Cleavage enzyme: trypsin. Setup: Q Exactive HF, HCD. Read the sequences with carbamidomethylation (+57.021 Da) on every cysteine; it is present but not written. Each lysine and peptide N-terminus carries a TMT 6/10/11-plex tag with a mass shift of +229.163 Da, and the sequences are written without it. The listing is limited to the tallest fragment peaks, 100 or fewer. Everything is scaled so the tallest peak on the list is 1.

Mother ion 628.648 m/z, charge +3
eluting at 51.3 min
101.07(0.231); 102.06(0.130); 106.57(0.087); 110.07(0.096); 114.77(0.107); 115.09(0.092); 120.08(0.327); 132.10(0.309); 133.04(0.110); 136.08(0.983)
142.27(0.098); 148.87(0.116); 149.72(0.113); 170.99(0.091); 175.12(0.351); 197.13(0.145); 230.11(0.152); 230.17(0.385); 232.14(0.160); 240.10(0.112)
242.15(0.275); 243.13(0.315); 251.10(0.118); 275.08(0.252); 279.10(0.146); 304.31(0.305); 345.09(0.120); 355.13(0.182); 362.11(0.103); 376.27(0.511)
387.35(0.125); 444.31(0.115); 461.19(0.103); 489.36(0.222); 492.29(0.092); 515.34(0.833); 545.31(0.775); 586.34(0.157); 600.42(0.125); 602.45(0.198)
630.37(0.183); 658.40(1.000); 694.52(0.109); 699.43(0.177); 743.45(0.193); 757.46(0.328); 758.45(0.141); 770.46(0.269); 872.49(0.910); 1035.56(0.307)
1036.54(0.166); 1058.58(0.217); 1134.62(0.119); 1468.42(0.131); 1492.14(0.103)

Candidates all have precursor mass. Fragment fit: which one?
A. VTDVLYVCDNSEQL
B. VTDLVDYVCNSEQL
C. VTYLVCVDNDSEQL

VTDLVDYVCNSEQL, candidate B. Counting the matched b and y ions gives 3 for A, 7 for B and 1 for C.

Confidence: 99%
Assignments:
  101.07 imm(Q)
  102.06 imm(E)
  132.10 y1
  133.04 imm(C(cam))
  136.08 imm(Y)
  230.17 whole tag
  242.15 y2-H2O
  243.13 y2-NH3
  362.11 int(CNS)
  545.31 b3
  658.40 b4
  757.46 b5
  872.49 b6
  1035.56 b7
  1134.62 b8